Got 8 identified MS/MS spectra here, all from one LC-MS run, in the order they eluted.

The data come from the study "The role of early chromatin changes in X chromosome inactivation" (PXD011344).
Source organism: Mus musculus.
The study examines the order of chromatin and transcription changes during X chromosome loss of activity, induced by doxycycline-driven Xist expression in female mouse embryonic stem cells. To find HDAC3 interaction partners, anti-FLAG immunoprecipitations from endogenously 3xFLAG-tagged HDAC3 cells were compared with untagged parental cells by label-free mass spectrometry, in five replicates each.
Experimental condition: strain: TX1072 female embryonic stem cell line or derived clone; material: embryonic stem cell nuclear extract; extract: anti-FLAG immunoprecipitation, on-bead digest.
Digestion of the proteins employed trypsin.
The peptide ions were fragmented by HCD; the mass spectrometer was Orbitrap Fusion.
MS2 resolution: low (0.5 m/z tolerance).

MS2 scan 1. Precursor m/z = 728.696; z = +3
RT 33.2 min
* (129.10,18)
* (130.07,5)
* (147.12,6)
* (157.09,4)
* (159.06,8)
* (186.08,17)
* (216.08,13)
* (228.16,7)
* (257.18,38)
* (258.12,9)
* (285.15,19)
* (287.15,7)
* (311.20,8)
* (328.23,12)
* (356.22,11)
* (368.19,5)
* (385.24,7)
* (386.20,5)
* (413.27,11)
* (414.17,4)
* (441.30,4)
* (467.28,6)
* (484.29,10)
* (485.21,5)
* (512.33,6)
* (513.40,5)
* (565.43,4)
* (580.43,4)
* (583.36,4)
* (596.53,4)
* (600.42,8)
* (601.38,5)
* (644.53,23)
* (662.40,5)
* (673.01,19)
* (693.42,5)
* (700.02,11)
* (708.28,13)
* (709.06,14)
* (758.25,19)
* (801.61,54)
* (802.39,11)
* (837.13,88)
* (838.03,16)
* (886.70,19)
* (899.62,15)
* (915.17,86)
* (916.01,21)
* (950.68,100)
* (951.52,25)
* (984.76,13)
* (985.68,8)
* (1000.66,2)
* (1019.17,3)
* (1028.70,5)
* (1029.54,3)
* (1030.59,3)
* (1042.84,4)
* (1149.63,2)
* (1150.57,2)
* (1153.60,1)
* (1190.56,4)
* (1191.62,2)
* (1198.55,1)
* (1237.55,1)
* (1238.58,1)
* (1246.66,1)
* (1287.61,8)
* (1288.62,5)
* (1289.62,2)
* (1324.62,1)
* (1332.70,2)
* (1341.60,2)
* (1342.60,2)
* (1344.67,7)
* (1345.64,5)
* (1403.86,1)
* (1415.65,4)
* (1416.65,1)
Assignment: AGGVAGVAGEAGPPLDREGSASMK
Match probability: 99%
Other candidates: -
Intensity explained: 61%
Bond coverage: 13 of 23
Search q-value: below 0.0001
Protein match: DENN domain-containing protein 2B (Dennd2b, Q924W7)
Identified fragments: 147.12 y1; 580.43 y6; 1190.56 y11; 1287.61 y12; 644.53 y12^2+; 1344.67 y13; 673.01 y13^2+; 1415.65 y14; 708.28 y14^2+; 801.61 y16^2+; 837.13 y17^2+; 886.70 y18^2+; 915.17 y19^2+; 950.68 y20^2+; 1028.70 y22^2+; 129.10 b2; 186.08 b3; 285.15 b4; 356.22 b5; 413.27 b6; 512.33 b7; 583.36 b8; 328.23 a5; 484.29 a7; 1191.62 y11 13C; 1288.62 y12 13C; 1345.64 y13 13C; 1416.65 y14 13C

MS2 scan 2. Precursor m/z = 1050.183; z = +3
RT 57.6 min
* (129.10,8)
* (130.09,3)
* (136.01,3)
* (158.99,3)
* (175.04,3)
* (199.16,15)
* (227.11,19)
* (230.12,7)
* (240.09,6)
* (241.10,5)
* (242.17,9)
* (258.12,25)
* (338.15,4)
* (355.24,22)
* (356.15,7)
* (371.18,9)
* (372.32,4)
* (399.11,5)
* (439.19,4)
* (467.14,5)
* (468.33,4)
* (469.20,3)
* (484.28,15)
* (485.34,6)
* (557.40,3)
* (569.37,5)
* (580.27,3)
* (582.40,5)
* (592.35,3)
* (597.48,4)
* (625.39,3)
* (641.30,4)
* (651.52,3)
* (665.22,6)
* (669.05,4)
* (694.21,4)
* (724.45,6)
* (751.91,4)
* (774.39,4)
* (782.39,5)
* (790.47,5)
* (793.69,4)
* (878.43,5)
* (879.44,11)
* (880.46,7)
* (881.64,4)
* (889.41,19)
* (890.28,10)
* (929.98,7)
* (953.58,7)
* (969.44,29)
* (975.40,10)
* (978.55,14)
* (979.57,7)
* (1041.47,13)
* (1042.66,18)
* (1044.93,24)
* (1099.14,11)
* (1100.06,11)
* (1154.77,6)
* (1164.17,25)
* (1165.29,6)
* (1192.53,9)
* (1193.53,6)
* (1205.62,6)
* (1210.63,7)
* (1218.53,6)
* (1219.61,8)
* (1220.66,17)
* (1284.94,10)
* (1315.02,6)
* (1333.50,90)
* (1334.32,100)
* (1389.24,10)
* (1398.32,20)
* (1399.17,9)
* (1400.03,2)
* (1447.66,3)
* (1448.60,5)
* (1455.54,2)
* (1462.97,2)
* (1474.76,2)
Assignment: LLQEPELELEAAVEHPSAPSEPSCSKETK
Match probability: 90%
Other candidates: -
Intensity explained: 36%
Bond coverage: 11 of 28
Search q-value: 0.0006
Protein match: Solute carrier family 4 (anion exchanger), member 1, adaptor protein (Slc4a1ap, E9PX68)
Identified fragments: 592.35 y5; 782.39 y7; 879.44 y8; 1192.53 y11; 1447.66 y14; 724.45 y14^2+; 1042.66 y20^2+; 1099.14 y21^2+; 1284.94 y24^2+; 1333.50 y25^2+; 889.41 y25^3+; 227.11 b2; 355.24 b3; 484.28 b4; 129.10 y1-18; 230.12 y2-18; 338.15 b3-17; 199.16 a2; 356.15 b3 13C; 485.34 b4 13C; 880.46 y8 13C; 1193.53 y11 13C

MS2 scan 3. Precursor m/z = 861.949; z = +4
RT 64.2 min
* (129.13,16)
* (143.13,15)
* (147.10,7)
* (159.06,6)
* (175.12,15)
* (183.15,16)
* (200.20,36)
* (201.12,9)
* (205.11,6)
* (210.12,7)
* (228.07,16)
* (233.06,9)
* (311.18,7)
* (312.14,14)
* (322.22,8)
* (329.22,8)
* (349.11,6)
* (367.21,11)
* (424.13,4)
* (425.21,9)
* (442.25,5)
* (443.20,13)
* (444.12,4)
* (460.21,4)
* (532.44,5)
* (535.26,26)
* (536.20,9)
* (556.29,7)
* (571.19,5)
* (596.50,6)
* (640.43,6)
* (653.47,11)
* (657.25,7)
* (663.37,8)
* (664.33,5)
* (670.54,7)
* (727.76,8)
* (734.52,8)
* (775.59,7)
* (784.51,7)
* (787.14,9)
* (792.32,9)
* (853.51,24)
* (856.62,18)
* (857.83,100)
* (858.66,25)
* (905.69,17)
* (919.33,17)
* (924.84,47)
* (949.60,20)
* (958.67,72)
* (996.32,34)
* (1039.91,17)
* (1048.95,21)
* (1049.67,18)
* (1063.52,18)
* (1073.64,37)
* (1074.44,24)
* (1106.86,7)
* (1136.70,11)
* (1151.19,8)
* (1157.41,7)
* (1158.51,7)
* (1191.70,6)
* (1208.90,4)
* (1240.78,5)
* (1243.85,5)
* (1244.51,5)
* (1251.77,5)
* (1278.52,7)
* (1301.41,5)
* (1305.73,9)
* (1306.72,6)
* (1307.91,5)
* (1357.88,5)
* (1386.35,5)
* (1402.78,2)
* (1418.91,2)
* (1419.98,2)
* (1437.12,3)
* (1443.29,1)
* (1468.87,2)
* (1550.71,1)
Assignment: QVTMLTGNGGGWNREQPSLLNQSLSLKPYQK
Match probability: 99%
Other candidates: -
Intensity explained: 44%
Bond coverage: 13 of 30
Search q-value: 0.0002
Protein match: SWI/SNF-related matrix-associated actin-dependent regulator of chromatin subfamily A containing DEAD/H box 1 (Smarcad1, Q04692)
Identified fragments: 147.10 y1; 535.26 y4; 663.37 y5; 1063.52 y9; 532.44 y9^2+; 596.50 y10^2+; 1305.73 y11; 653.47 y11^2+; 1418.91 y12; 1243.85 y21^2+; 1357.88 y24^2+; 1386.35 y25^2+; 924.84 y25^3+; 996.32 y27^3+; 1039.91 y28^3+; 1073.64 y29^3+; 228.07 b2; 329.22 b3; 460.21 b4; 129.13 y1-18; 210.12 b2-18; 311.18 b3-18; 312.14 b3-17; 442.25 b4-18; 443.20 b4-17; 556.29 b5-17; 657.25 b6-17; 792.32 b15-18^2+; 856.62 b16-18^2+; 200.20 a2; 905.69 y24^3+ or b17-17^2+; 159.06 immonium W; 444.12 b4-17 13C; 536.20 y4 13C; 1306.72 y11 13C; 1419.98 y12 13C

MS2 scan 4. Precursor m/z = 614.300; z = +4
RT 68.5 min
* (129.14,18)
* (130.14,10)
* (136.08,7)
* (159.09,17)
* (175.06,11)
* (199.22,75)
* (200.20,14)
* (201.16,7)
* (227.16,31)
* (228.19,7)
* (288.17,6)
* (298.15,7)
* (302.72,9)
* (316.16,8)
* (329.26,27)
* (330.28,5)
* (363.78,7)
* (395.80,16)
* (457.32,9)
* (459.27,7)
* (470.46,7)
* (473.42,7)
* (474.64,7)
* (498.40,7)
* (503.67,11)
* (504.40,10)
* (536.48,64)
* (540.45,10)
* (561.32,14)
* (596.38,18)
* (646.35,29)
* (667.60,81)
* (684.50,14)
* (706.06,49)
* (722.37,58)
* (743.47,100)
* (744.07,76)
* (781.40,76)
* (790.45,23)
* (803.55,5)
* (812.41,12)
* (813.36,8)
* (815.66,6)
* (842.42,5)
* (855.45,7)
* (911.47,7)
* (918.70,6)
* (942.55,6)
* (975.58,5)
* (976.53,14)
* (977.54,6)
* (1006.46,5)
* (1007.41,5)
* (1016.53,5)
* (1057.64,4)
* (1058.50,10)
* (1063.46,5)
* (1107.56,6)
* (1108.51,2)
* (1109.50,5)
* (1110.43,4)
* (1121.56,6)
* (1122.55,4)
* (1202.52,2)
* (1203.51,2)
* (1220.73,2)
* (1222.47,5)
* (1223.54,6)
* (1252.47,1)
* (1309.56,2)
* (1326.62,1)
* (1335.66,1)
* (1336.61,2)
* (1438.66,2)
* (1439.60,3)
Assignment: ILIDIREYWMDSEGEM[Oxidation]KPGR
Match probability: 99%
Other candidates: -
Intensity explained: 53%
Bond coverage: 12 of 19
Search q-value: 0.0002
Protein match: Activated RNA polymerase II transcriptional coactivator p15 (Sub1, P11031)
Identified fragments: 175.06 y1; 329.26 y3; 457.32 y4; 302.72 y5^2+; 790.45 y7; 395.80 y7^2+; 1006.46 y9; 503.67 y9^2+; 1121.56 y10; 561.32 y10^2+; 1252.47 y11; 1438.66 y12; 706.06 y17^3+; 743.47 y18^3+; 781.40 y19^3+; 227.16 b2; 1016.53 b8; 1202.52 b9; 1063.46 b17^2+; 199.22 a2; 540.45 a5; 667.60 b10^2+ or y16^3+; 136.08 immonium Y; 159.09 immonium W; 1122.55 y10 13C; 1203.51 b9 13C

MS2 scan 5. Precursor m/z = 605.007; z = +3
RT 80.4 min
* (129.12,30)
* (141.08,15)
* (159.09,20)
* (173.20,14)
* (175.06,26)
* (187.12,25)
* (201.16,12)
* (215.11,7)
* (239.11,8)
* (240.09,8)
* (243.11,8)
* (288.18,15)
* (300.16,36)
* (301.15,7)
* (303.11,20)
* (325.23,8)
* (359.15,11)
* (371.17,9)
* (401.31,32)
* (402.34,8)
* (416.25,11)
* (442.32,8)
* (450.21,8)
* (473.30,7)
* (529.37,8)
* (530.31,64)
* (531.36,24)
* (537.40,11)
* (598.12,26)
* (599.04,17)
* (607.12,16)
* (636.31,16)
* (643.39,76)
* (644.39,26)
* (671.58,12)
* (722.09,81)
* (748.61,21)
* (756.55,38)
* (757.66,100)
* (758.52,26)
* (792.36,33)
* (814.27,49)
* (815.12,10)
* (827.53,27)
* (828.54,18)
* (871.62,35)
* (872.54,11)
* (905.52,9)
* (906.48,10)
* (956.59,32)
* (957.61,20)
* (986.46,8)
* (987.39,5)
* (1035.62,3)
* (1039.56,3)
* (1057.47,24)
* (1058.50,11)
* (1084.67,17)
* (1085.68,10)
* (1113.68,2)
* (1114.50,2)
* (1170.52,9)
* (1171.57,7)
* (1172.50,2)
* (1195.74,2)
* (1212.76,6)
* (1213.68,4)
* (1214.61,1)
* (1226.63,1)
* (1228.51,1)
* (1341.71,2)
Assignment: ADLATEQKEALLELLR
Match probability: 99%
Other candidates: -
Intensity explained: 73%
Bond coverage: 15 of 15
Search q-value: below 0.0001
Protein match: Bystin (Bysl, O54825)
Identified fragments: 175.06 y1; 288.18 y2; 401.31 y3; 201.16 y3^2+; 530.31 y4; 643.39 y5; 756.55 y6; 827.53 y7; 956.59 y8; 1084.67 y9; 1212.76 y10; 607.12 y10^2+; 1341.71 y11; 671.58 y11^2+; 722.09 y12^2+; 757.66 y13^2+; 814.27 y14^2+; 871.62 y15^2+; 187.12 b2; 300.16 b3; 371.17 b4; 986.46 b9; 1057.47 b10; 529.37 b10^2+; 1170.52 b11; 1195.74 y10-17; 748.61 y13-18^2+; 1039.56 b10-18; 159.09 a2; 402.34 y3 13C; 531.36 y4 13C; 644.39 y5 13C; 828.54 y7 13C; 957.61 y8 13C; 987.39 b9 13C; 1058.50 b10 13C; 1085.68 y9 13C; 1171.57 b11 13C; 1213.68 y10 13C

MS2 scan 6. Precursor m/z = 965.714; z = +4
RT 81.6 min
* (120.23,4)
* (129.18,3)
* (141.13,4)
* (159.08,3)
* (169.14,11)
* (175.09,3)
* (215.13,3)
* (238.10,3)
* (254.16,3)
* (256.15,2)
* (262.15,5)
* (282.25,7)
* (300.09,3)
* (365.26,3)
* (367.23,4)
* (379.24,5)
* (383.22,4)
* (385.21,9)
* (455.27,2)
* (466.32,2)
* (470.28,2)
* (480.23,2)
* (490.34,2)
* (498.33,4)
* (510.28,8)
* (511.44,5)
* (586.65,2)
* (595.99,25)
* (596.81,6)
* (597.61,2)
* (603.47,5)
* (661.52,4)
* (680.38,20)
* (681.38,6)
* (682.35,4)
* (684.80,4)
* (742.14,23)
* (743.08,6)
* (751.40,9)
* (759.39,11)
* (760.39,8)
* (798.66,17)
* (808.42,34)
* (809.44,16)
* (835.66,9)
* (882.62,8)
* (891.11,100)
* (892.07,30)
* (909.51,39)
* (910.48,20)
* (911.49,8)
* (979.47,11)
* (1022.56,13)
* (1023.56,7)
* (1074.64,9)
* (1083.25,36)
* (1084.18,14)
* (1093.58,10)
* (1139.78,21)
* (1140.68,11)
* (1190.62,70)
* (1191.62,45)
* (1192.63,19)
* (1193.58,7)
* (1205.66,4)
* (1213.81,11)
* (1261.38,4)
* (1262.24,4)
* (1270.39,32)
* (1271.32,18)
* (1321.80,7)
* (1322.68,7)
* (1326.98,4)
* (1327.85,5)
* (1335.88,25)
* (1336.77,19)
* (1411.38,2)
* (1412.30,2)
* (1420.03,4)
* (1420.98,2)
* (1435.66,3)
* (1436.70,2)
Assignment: LNTHNRNEPEYNIGQPGTEIFNMPAITGAGLMTCR
Match probability: 99%
Other candidates: -
Intensity explained: 67%
Bond coverage: 19 of 34
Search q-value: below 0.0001
Protein match: Nuclear receptor corepressor 2 (Ncor2, Q9WU42)
Identified fragments: 175.09 y1; 379.24 y3; 510.28 y4; 680.38 y6; 751.40 y7; 808.42 y8; 909.51 y9; 1022.56 y10; 1093.58 y11; 1190.62 y12; 595.99 y12^2+; 1321.80 y13; 661.52 y13^2+; 1435.66 y14; 466.32 b4; 979.47 b8; 490.34 b8^2+; 1205.66 b10; 603.47 b10^2+; 742.14 b12^2+; 798.66 b13^2+; 1083.25 b19^2+; 1139.78 b20^2+; 1270.39 b22^2+; 1335.88 b23^2+; 891.11 b15^2+ or b23^3+; 120.23 immonium F; 681.38 y6 13C; 809.44 y8 13C; 910.48 y9 13C; 1023.56 y10 13C; 1191.62 y12 13C; 1322.68 y13 13C; 1436.70 y14 13C

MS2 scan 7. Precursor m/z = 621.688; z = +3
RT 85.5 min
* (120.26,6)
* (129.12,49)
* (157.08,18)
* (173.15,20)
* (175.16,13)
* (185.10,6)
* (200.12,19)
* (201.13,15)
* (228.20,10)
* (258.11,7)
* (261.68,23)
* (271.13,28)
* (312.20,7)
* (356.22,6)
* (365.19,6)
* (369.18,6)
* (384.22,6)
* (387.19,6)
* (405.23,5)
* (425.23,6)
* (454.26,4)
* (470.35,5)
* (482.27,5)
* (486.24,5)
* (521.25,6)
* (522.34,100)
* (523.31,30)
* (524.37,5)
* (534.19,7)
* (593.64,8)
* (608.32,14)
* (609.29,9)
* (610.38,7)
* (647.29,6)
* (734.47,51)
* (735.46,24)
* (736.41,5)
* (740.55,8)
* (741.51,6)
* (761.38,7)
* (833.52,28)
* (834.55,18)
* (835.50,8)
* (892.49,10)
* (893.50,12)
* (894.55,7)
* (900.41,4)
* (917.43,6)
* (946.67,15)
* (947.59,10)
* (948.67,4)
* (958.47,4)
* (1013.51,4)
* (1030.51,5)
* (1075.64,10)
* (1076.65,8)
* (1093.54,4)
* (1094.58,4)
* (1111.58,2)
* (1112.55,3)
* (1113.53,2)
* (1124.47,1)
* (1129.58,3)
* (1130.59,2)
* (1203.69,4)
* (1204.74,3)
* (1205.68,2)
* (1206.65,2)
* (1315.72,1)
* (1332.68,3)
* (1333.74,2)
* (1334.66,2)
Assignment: GVNLFEQELVLVPIHR
Match probability: 99%
Other candidates: -
Intensity explained: 66%
Bond coverage: 12 of 15
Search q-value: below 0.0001
Protein match: Sentrin-specific protease 2 (Senp2, Q91ZX6)
Identified fragments: 175.16 y1; 312.20 y2; 425.23 y3; 522.34 y4; 261.68 y4^2+; 734.47 y6; 833.52 y7; 946.67 y8; 1075.64 y9; 1203.69 y10; 1332.68 y11; 740.55 y12^2+; 271.13 b3; 384.22 b4; 917.43 b8; 1030.51 b9; 1129.58 b10; 900.41 b8-17; 1013.51 b9-17; 1111.58 b10-18; 1112.55 b10-17; 129.12 a2; 356.22 a4; 157.08 b2 or y1-18; 523.31 y4 13C; 735.46 y6 13C; 834.55 y7 13C; 947.59 y8 13C; 1076.65 y9 13C; 1113.53 b10-17 13C; 1130.59 b10 13C; 1204.74 y10 13C; 1333.74 y11 13C

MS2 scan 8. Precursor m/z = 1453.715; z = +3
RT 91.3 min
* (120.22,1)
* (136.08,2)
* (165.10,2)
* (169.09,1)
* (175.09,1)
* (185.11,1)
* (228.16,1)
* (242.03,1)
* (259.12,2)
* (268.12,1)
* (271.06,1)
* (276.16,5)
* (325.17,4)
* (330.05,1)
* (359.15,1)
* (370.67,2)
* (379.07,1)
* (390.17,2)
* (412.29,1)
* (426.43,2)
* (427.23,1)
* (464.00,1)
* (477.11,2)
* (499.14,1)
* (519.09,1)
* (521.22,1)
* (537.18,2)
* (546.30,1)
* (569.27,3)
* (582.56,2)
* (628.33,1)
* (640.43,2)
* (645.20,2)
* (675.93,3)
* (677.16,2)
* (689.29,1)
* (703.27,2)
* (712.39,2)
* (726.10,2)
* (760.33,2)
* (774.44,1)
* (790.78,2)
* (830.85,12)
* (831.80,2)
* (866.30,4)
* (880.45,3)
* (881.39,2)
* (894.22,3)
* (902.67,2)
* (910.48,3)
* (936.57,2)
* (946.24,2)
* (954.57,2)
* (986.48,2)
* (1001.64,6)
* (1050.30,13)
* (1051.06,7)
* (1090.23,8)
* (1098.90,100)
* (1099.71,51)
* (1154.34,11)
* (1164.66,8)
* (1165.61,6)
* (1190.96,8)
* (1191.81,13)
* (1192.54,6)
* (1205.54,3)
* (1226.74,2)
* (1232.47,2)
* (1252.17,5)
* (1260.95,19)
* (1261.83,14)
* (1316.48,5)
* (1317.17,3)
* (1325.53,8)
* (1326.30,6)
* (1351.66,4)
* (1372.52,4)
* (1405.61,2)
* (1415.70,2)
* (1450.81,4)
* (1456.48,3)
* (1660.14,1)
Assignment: FQNSSVEDDDDVVFIEPVQPPPSSAPLVADQRPITFTSSK
Match probability: 90%
Other candidates: -
Intensity explained: 47%
Bond coverage: 15 of 39
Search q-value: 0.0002
Protein match: Zinc finger MYM-type protein 2 (Zmym2, Q9CU65)
Identified fragments: 569.27 y5; 880.45 y8; 1164.66 y10; 675.93 y12^2+; 830.85 y15^2+; 866.30 y16^2+; 1001.64 y19^2+; 1050.30 y20^2+; 1098.90 y21^2+; 1260.95 y24^2+; 1325.53 y25^2+; 276.16 b2; 390.17 b3; 1351.66 b12; 1450.81 b13; 645.20 b6-18; 881.39 y8 13C; 1165.61 y10 13C